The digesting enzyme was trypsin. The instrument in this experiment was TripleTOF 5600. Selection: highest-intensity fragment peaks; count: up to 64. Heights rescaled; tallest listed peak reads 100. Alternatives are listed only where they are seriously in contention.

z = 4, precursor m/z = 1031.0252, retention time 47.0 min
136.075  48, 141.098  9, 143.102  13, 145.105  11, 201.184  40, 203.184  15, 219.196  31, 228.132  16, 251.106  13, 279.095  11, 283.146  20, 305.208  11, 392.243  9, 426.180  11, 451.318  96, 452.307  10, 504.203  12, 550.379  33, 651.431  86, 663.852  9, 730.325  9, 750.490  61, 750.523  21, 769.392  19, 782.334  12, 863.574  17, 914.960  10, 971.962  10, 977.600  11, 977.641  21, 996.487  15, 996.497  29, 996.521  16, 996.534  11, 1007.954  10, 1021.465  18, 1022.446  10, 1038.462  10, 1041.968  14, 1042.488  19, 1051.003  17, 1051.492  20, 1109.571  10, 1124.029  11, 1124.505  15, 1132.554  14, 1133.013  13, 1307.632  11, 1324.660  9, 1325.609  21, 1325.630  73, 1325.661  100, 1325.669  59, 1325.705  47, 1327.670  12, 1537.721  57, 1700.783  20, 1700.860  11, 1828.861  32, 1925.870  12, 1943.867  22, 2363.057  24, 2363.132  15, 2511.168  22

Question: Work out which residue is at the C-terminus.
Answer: The residue is lysine (K).

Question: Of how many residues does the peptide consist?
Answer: The peptide is 30 residues long.

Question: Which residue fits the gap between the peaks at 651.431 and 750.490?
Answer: Difference 99.059, in line with valine (V) (residue mass 99.068).

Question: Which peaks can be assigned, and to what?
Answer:
ion	m/z
b9	1325.661
y1	451.318
y3	651.431
y4	750.490
b11	1537.721
imm(Y)	136.075
y2	550.379
b13	1828.861
b6	996.497
y6	977.641
b12	1700.783
b16-NH3++	1042.488
b16++	1051.003
y5	863.574
int. NL	228.132
b18	2363.132
b16-H2O++	1041.968
b14-NH3	1925.870
int. PDYQ	504.203
int. DY	279.095
b17-NH3++	1124.029
b9-H2O	1307.632
b14++	971.962
b7	1109.571
b1	392.243

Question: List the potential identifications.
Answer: [iTRAQ8plex]-SFGREDITDPDYQNASYVFYDENLNLVTVK[iTRAQ8plex] [0.99]